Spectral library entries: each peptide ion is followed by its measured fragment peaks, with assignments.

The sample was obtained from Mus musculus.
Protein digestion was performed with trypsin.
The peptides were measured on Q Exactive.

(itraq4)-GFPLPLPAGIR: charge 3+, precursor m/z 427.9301
productMz 110.071, y 102;
productMz 120.081, y 1000, ion immonium F;
productMz 136.076, y 450;
productMz 145.108, y 491, ion intact tag;
productMz 167.082, y 94;
productMz 175.119, y 321, ion y1;
productMz 183.149, y 136;
productMz 187.144, y 216;
productMz 212.103, y 255;
productMz 215.139, y 120;
productMz 219.149, y 325;
productMz 226.119, y 146, ion internal PAG;
productMz 228.182, y 89;
productMz 230.198, y 146;
productMz 233.165, y 164;
productMz 255.145, y 111;
productMz 257.161, y 99, ion y5^2+;
productMz 257.648, y 132;
productMz 258.150, y 162;
productMz 258.193, y 318;
productMz 261.160, y 98;
productMz 272.172, y 88;
productMz 273.161, y 107;
productMz 282.168, y 126;
productMz 291.215, y 508;
productMz 311.208, y 90;
productMz 313.175, y 93;
productMz 315.214, y 166;
productMz 321.688, y 213;
productMz 322.180, y 158;
productMz 330.693, y 108;
productMz 341.231, y 122;
productMz 345.224, y 102, ion y3;
productMz 348.236, y 729;
productMz 349.199, y 577, ion b2;
productMz 359.241, y 318;
productMz 378.242, y 108;
productMz 400.304, y 258;
productMz 410.252, y 86;
productMz 416.261, y 234, ion y4;
productMz 431.273, y 129;
productMz 444.330, y 131;
productMz 446.200, y 307;
productMz 446.252, y 181, ion b3;
productMz 449.284, y 408;
productMz 468.330, y 117;
productMz 472.325, y 285;
productMz 496.288, y 110, ion y5-17;
productMz 513.314, y 764, ion y5;
productMz 531.342, y 222, ion a4;
productMz 545.269, y 96;
productMz 545.316, y 325;
productMz 546.301, y 244;
productMz 559.336, y 695, ion b4;
productMz 563.327, y 251;
productMz 587.352, y 775;
productMz 642.369, y 176;
productMz 643.355, y 119;
productMz 656.411, y 218;
productMz 660.379, y 285;
productMz 670.390, y 363;
productMz 688.401, y 197;
productMz 723.453, y 126, ion y7;
productMz 783.474, y 116
Confidence: near certain

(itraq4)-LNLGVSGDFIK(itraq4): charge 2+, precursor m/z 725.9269
productMz 101.071, y 40;
productMz 110.071, y 141;
productMz 120.081, y 152, ion immonium F;
productMz 133.043, y 36;
productMz 136.076, y 117;
productMz 145.108, y 428, ion intact tag;
productMz 159.092, y 112;
productMz 163.118, y 51;
productMz 175.119, y 202;
productMz 181.097, y 46;
productMz 199.107, y 34;
productMz 228.135, y 61, ion internal NL;
productMz 228.182, y 56;
productMz 230.197, y 127, ion a1;
productMz 242.113, y 114;
productMz 246.193, y 45;
productMz 258.193, y 221, ion b1;
productMz 260.087, y 89, ion internal SGD;
productMz 274.187, y 84, ion y1-17;
productMz 276.150, y 87;
productMz 281.168, y 35;
productMz 285.155, y 40, ion internal NLG;
productMz 288.202, y 68;
productMz 291.214, y 1000, ion y1;
productMz 313.151, y 73;
productMz 344.242, y 40, ion a2;
productMz 372.236, y 372, ion b2;
productMz 374.157, y 68;
productMz 375.218, y 129;
productMz 379.160, y 35;
productMz 400.304, y 40;
productMz 404.299, y 325, ion y2;
productMz 407.155, y 41, ion internal SGDF;
productMz 416.177, y 41;
productMz 428.299, y 41;
productMz 438.281, y 34;
productMz 446.291, y 33;
productMz 457.326, y 253, ion a3;
productMz 474.287, y 89;
productMz 485.320, y 220, ion b3;
productMz 542.342, y 416, ion b4;
productMz 551.367, y 545, ion y3;
productMz 613.415, y 55, ion a5;
productMz 631.354, y 92;
productMz 641.410, y 125, ion b5;
productMz 661.365, y 37;
productMz 666.397, y 68, ion y4;
productMz 723.417, y 126, ion y5;
productMz 728.443, y 33, ion b6;
productMz 792.439, y 44, ion y6-18;
productMz 794.413, y 33;
productMz 810.448, y 353, ion y6;
productMz 885.515, y 43;
productMz 900.490, y 140, ion b8;
productMz 909.517, y 91, ion y7;
productMz 966.538, y 359, ion y8;
productMz 1022.570, y 44;
productMz 1039.520, y 31;
productMz 1079.623, y 103, ion y9;
productMz 1176.643, y 41, ion y10-17;
productMz 1192.680, y 32;
productMz 1193.666, y 154, ion y10;
productMz 1305.767, y 59;
productMz 1306.754, y 198
Confidence: near certain

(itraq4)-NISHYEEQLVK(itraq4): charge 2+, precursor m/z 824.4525
productMz 110.071, y 139, ion immonium H;
productMz 136.076, y 58, ion immonium Y;
productMz 145.108, y 388, ion intact tag;
productMz 225.098, y 155, ion internal SH;
productMz 228.182, y 75;
productMz 231.157, y 104, ion a1;
productMz 246.193, y 54;
productMz 258.108, y 58, ion internal EQ;
productMz 259.152, y 746, ion b1;
productMz 264.182, y 76;
productMz 273.134, y 67, ion internal HY-28;
productMz 291.215, y 1000, ion y1;
productMz 292.178, y 260;
productMz 293.113, y 87, ion internal YE;
productMz 301.129, y 107, ion internal HY;
productMz 338.182, y 46, ion internal ISH;
productMz 344.241, y 131, ion a2;
productMz 348.236, y 518;
productMz 369.140, y 60, ion internal EEQ-18;
productMz 372.236, y 248, ion b2;
productMz 387.151, y 69, ion internal EEQ;
productMz 388.161, y 94, ion internal SHY;
productMz 390.283, y 419, ion y2;
productMz 412.160, y 50;
productMz 422.155, y 60, ion internal YEE;
productMz 441.258, y 334, ion b3-18;
productMz 444.719, y 96, ion b6^2+;
productMz 459.268, y 293, ion b3;
productMz 478.258, y 50;
productMz 503.368, y 200, ion y3;
productMz 509.241, y 85, ion b7^2+;
productMz 517.291, y 52;
productMz 517.757, y 47;
productMz 534.316, y 788;
productMz 535.279, y 124;
productMz 550.215, y 51, ion internal YEEQ;
productMz 550.321, y 52;
productMz 553.289, y 119;
productMz 559.215, y 47, ion internal HYEE;
productMz 568.332, y 195, ion a4;
productMz 573.272, y 62, ion b8^2+;
productMz 578.317, y 184, ion b4-18;
productMz 596.328, y 254, ion b4;
productMz 614.400, y 113, ion y4-17;
productMz 631.426, y 82, ion y4;
productMz 646.246, y 61;
productMz 681.384, y 74;
productMz 687.273, y 75;
productMz 704.372, y 62;
productMz 731.396, y 62, ion a5;
productMz 742.457, y 50, ion y5-18;
productMz 759.393, y 90, ion b5;
productMz 760.469, y 106, ion y5;
productMz 774.306, y 81;
productMz 800.356, y 45;
productMz 887.391, y 64;
productMz 888.440, y 96, ion b6;
productMz 889.513, y 118, ion y6;
productMz 1017.474, y 93, ion b7;
productMz 1052.574, y 164, ion y7;
productMz 1145.533, y 93, ion b8;
productMz 1189.633, y 70, ion y8;
productMz 1276.667, y 58, ion y9;
productMz 1503.794, y 48
Confidence: near certain

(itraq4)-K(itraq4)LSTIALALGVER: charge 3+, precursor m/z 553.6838
productMz 110.071, y 128;
productMz 120.081, y 214;
productMz 136.076, y 131;
productMz 145.108, y 190, ion intact tag;
productMz 145.113, y 68;
productMz 157.134, y 187, ion internal IA-28;
productMz 158.092, y 89, ion y1-17;
productMz 159.092, y 68;
productMz 175.119, y 465, ion y1;
productMz 185.128, y 140, ion internal IA;
productMz 209.156, y 74, ion b1^2+;
productMz 217.134, y 138;
productMz 242.150, y 70, ion internal ALG;
productMz 269.124, y 89;
productMz 276.149, y 174;
productMz 287.135, y 125, ion y2-17;
productMz 291.215, y 344;
productMz 295.217, y 79;
productMz 300.209, y 98, ion b3-18^2+;
productMz 309.215, y 231, ion b3^2+;
productMz 337.725, y 146;
productMz 341.728, y 119;
productMz 345.742, y 218;
productMz 350.733, y 475, ion b4-18^2+;
productMz 359.738, y 577, ion b4^2+;
productMz 380.271, y 90;
productMz 386.252, y 173;
productMz 389.235, y 90;
productMz 394.267, y 96;
productMz 402.283, y 401;
productMz 407.275, y 128, ion b5-18^2+;
productMz 415.786, y 84;
productMz 416.281, y 442, ion b5^2+;
productMz 438.283, y 92;
productMz 443.225, y 78, ion y4-17;
productMz 450.797, y 67;
productMz 451.300, y 79;
productMz 451.799, y 874, ion b6^2+;
productMz 454.277, y 152;
productMz 460.251, y 715, ion y4;
productMz 488.754, y 69;
productMz 499.336, y 131, ion b7-18^2+;
productMz 508.342, y 101, ion b7^2+;
productMz 530.393, y 80, ion b2;
productMz 534.341, y 104;
productMz 556.309, y 71, ion y5-17;
productMz 573.335, y 677, ion y5;
productMz 590.327, y 69;
productMz 599.412, y 70, ion b3-18;
productMz 644.373, y 1000, ion y6;
productMz 682.448, y 91;
productMz 690.475, y 68, ion a4;
productMz 700.460, y 330, ion b4-18;
productMz 718.471, y 202, ion b4;
productMz 757.457, y 616, ion y7;
productMz 813.546, y 85, ion b5-18;
productMz 819.475, y 73;
productMz 828.494, y 664, ion y8;
productMz 831.555, y 169, ion b5;
productMz 861.406, y 158;
productMz 902.593, y 370, ion b6;
productMz 941.579, y 110, ion y9;
productMz 961.531, y 109;
productMz 1008.475, y 95
Confidence: near certain

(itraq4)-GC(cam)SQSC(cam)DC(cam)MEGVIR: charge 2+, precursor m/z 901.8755
productMz 133.043, y 153, ion immonium C(cam);
productMz 145.108, y 140, ion intact tag;
productMz 156.113, y 142;
productMz 158.092, y 177, ion y1-17;
productMz 174.135, y 513, ion a1;
productMz 175.119, y 1000, ion y1;
productMz 202.130, y 623, ion b1;
productMz 248.070, y 114, ion internal C(cam)S;
productMz 261.090, y 91, ion internal ME;
productMz 271.152, y 94;
productMz 271.176, y 298, ion y2-17;
productMz 276.064, y 161, ion internal C(cam)D;
productMz 286.139, y 74, ion internal EGV;
productMz 288.203, y 163, ion y2;
productMz 291.215, y 228;
productMz 318.111, y 104, ion internal MEG;
productMz 334.166, y 745, ion a2;
productMz 340.173, y 114;
productMz 345.086, y 76, ion internal SC(cam)D-18;
productMz 358.184, y 136;
productMz 362.161, y 483, ion b2;
productMz 363.096, y 101, ion internal SC(cam)D;
productMz 370.221, y 147;
productMz 380.125, y 69;
productMz 421.121, y 88, ion internal C(cam)ME;
productMz 421.198, y 352, ion a3;
productMz 427.240, y 254;
productMz 431.183, y 289, ion b3-18;
productMz 436.095, y 171, ion internal C(cam)DC(cam);
productMz 444.293, y 829, ion y4;
productMz 449.193, y 286, ion b3;
productMz 466.220, y 247;
productMz 478.143, y 124, ion internal C(cam)MEG;
productMz 491.156, y 72, ion internal QSC(cam)D;
productMz 499.319, y 120;
productMz 515.305, y 75;
productMz 526.310, y 128;
productMz 527.314, y 166;
productMz 549.258, y 161, ion a4;
productMz 559.242, y 193, ion b4-18;
productMz 573.336, y 140, ion y5;
productMz 577.252, y 430, ion b4;
productMz 636.290, y 91, ion a5;
productMz 646.273, y 131, ion b5-18;
productMz 655.352, y 125;
productMz 656.356, y 331;
productMz 664.286, y 150, ion b5;
productMz 704.375, y 145, ion y6;
productMz 769.440, y 86;
productMz 773.393, y 76;
productMz 847.383, y 88, ion y7-17;
productMz 864.406, y 974, ion y7;
productMz 884.461, y 87;
productMz 939.343, y 317, ion b7;
productMz 979.435, y 167, ion y8;
productMz 1008.363, y 99;
productMz 1071.378, y 112, ion a8;
productMz 1099.371, y 156, ion b8;
productMz 1139.467, y 162, ion y9;
productMz 1226.497, y 314, ion y10;
productMz 1337.533, y 115, ion y11-17;
productMz 1354.548, y 71, ion y11;
productMz 1441.582, y 140, ion y12;
productMz 1658.637, y 234
Confidence: near certain